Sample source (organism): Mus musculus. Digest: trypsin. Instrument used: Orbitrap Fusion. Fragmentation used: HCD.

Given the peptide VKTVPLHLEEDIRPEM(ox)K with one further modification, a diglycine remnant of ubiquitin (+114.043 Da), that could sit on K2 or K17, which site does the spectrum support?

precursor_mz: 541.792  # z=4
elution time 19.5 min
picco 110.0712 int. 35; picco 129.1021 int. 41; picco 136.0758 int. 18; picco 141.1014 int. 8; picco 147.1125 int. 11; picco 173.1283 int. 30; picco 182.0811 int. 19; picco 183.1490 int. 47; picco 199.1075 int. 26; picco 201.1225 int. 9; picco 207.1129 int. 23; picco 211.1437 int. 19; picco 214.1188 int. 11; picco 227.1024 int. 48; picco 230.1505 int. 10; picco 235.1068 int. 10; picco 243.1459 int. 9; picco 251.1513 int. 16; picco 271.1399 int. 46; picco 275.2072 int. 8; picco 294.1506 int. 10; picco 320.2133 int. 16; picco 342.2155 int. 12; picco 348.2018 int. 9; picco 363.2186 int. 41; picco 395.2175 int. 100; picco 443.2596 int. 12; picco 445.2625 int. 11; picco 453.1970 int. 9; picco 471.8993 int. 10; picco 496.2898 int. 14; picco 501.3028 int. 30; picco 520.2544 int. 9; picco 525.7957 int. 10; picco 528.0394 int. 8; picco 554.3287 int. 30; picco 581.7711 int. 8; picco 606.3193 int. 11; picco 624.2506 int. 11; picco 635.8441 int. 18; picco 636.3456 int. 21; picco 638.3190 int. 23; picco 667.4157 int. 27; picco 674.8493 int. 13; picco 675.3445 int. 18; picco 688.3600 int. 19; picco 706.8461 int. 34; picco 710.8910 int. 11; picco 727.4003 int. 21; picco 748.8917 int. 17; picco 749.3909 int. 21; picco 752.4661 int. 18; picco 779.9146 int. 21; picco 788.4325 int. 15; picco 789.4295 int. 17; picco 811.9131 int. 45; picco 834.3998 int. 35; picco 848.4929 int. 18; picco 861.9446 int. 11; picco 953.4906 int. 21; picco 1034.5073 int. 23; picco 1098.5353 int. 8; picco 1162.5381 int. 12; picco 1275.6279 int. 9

K2, not K17, is consistent with y(6)++ at 395.2175, y(11)++ at 706.8461 and y(13)++ at 811.9131. Modification site K2, peptide VK(gg)TVPLHLEEDIRPEM(ox)K.

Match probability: 99%
Ion assignments:
y(1)	147.1125
y(2)	294.1506
y(6)	789.4295
y(6)++	395.2175
y(9)	1162.5381
y(9)++	581.7711
y(10)	1275.6279
y(10)++	638.3190
y(11)++	706.8461
y(13)++	811.9131
b(2)	342.2155
b(3)	443.2596
b(6)	752.4661
b(7)++	445.2625
b(11)++	688.3600
y(1)-H2O	129.1021
y(2)-CH4SO	230.1505
y(6)-CH4SO++	363.2186
y(9)-CH4SO	1098.5353
y(10)-CH4SO++	606.3193
y(11)-CH4SO++	674.8493
y(13)-CH4SO++	779.9146
internal PLH	348.2018
internal IRPE	496.2898
imm H	110.0712